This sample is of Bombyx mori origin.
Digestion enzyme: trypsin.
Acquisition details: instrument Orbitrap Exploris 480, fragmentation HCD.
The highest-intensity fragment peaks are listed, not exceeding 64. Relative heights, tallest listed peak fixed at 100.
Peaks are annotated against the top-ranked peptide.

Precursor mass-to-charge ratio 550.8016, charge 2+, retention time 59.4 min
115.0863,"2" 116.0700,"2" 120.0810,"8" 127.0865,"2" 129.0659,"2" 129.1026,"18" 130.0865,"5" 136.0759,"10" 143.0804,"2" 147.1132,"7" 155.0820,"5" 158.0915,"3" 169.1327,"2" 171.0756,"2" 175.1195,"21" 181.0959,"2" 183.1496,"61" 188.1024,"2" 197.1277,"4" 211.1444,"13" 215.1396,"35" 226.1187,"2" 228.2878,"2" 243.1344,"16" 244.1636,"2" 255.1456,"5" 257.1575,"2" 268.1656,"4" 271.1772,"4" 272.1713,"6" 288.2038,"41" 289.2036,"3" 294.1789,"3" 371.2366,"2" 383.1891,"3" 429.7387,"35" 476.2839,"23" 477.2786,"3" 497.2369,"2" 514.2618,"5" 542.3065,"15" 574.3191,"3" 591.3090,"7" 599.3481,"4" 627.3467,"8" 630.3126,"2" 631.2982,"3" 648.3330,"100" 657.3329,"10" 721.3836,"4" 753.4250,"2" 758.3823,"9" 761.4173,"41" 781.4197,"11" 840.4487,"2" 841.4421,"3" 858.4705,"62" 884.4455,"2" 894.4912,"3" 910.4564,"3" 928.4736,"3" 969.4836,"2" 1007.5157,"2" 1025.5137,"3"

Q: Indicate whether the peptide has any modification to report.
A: No, none to report.

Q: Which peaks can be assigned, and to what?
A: 175.1195 y1 +R, 288.2038 y2 +L, 476.2839 y4 +ST, 591.3090 y5 +D, 648.3330 y6 +G, 761.4173 y7 +I, 858.4705 y8 +P, 429.7387 y8^2, 243.1344 b2 +LE, 158.0915 y1-NH3, 271.1772 y2-NH3, 841.4421 y8-NH3, 215.1396 a2, 183.1496 internal PI-CO, 211.1444 internal PI, 268.1656 internal PIG

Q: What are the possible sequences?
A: LEPIGDSTLR
Probability: 99%
Probably co-isolated: KGAQEIPGLTDGNVPR/3 at m/z 551.30, with 272.1713 y2, 514.2618 b5, 542.3065 y5, 627.3467 b6, 657.3329 y6, 758.3823 y7, 781.4197 b8